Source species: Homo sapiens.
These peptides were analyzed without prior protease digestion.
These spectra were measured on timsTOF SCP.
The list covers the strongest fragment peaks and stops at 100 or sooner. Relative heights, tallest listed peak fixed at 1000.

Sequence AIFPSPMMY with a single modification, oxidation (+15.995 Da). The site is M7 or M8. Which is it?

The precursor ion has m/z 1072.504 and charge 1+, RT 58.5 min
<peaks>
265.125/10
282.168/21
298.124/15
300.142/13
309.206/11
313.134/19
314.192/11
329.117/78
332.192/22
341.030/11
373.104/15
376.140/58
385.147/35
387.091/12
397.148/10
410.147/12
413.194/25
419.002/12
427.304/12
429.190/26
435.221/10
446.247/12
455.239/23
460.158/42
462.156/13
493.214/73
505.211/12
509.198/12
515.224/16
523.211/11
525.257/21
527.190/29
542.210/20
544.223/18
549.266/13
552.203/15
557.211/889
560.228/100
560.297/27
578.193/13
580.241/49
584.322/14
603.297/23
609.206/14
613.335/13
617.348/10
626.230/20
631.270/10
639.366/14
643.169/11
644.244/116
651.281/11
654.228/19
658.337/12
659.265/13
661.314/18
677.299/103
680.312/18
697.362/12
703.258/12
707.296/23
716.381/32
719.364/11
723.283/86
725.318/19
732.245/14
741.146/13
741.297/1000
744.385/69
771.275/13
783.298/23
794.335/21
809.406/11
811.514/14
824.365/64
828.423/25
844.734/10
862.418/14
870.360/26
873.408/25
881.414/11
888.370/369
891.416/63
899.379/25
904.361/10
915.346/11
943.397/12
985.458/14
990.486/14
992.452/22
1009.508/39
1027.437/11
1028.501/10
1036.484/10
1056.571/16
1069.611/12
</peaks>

M8 fits y2 at 329.117 and b7 at 744.385; the alternative, M7, fails to. The position is M8, as in AIFPSPMM[+15.9949]Y.

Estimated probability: 0.95
Matched peaks: {"329.117": "y2", "460.158": "y3", "557.211": "y4", "644.244": "y5", "741.297": "y6", "888.370": "y7", "613.335": "b6", "744.385": "b7", "891.416": "b8", "493.214": "y4-CH4SO", "580.241": "y5-CH4SO", "626.230": "y5-H2O", "677.299": "y6-CH4SO", "723.283": "y6-H2O", "824.365": "y7-CH4SO", "870.360": "y7-H2O", "873.408": "b8-H2O", "716.381": "a7", "376.140": "internal-PMM[+15.9949]", "560.228": "internal-PSPMM[+15.9949]"}